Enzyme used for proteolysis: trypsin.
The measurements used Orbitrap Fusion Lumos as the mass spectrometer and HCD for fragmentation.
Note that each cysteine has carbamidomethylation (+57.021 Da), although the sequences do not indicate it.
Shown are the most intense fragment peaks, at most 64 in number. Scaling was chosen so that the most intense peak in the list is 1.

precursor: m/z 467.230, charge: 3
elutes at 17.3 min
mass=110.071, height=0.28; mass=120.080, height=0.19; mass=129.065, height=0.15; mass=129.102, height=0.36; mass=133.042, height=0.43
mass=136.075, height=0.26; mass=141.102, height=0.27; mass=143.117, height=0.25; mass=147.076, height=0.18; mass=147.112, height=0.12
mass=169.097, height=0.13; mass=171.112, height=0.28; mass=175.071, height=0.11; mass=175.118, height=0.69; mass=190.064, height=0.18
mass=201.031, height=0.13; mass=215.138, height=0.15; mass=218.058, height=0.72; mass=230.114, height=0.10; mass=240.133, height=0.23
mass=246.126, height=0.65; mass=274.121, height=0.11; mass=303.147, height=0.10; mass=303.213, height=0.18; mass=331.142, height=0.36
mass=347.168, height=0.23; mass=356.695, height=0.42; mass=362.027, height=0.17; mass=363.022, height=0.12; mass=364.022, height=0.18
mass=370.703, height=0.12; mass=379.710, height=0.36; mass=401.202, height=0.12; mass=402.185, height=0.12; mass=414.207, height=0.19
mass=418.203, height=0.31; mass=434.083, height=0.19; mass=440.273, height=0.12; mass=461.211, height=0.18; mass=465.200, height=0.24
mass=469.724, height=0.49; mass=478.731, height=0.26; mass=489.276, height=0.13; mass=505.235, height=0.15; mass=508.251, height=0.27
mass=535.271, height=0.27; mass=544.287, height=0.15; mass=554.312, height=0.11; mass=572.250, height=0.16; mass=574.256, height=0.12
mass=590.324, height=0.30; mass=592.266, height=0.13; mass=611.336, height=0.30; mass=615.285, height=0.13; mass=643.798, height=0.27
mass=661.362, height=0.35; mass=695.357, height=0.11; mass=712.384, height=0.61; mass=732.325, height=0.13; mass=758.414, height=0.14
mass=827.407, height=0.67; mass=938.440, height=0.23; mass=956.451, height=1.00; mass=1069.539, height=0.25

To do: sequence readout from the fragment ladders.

With a charge of 3+, the precursor at m/z 467.230 amounts to 1398.668 Da as a neutral molecule.

y ions in order from the C-terminus, measured from water plus a proton (19.018):
y1 175.118: +156.100 = R
y2 303.213: +128.095 = K
y3 440.273: +137.060 = H
y4 554.312: +114.039 = N
y5 611.336: +57.024 = G
y6 712.384: +101.048 = T
y7 827.407: +115.023 = D
y8 956.451: +129.044 = E
y9 1069.539: +113.088 = L/I
How far from the last y ion to MH+? 330.14 = an unread stretch

b ions: N-terminus first, starting mass one proton (1.007):
b2 171.112: +170.105 = perhaps A + V, or G + L/I (order unknown)
b3 331.142: +160.030 = C(+57.02)

What the steps support is [gap 170.105]CLEDTGNHKR; they leave the rest open. Mass does not tell L from I, so L stands for either.

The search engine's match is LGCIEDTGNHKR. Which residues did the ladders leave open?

- LG: calculated 170.106, observed 170.105
Total: 1398.667 Da calculated, 1398.668 Da from the precursor.

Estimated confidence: 99%
Fragment matches:
- H immonium, 110.07
- C(cam) immonium, 133.04
- a2, 143.12
- b2, 171.11
- y1, 175.12
- GC-CO internal, 190.06
- GC internal, 218.06
- CI-CO internal, 246.13
- CI internal, 274.12
- a3, 303.15
- y2, 303.21
- b3, 331.14
- y6 2+, 356.70
- y7 2+, 414.21
- y3, 440.27
- y8-H2O 2+, 469.72
- y8 2+, 478.73
- y9 2+, 535.27
- y4, 554.31
- y5, 611.34
- y10 2+, 615.29
- y11 2+, 643.80
- y6-NH3, 695.36
- y6, 712.38
- y7, 827.41
- y8-H2O, 938.44
- y8, 956.45
- y9, 1069.54